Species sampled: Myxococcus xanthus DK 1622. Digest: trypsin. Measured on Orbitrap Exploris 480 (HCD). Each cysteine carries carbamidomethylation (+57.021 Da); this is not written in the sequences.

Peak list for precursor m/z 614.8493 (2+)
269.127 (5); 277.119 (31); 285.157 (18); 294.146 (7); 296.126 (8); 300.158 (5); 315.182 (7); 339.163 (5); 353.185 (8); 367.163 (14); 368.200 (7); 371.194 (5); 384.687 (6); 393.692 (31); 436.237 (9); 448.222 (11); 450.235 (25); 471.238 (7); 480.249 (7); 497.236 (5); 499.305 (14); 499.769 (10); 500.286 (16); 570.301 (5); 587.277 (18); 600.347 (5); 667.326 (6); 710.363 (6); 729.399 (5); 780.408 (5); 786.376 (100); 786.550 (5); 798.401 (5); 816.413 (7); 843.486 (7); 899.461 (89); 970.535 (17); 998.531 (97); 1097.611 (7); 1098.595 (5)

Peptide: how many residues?
A total of 12 residues.

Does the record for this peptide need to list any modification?
No reportable modification.

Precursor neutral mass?
M = (m/z − 1.00728) × 2 = 1227.684 Da.

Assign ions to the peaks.
b8 at 786.376, b10 at 998.531, b9 at 899.461, b8^2 at 393.692, b9^2 at 450.235, a10 at 970.535, b10^2 at 499.769, b5 at 471.238, b8-H2O^2 at 384.687, b6 at 570.301

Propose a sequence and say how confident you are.
1) ARGADVTDIVVL	99%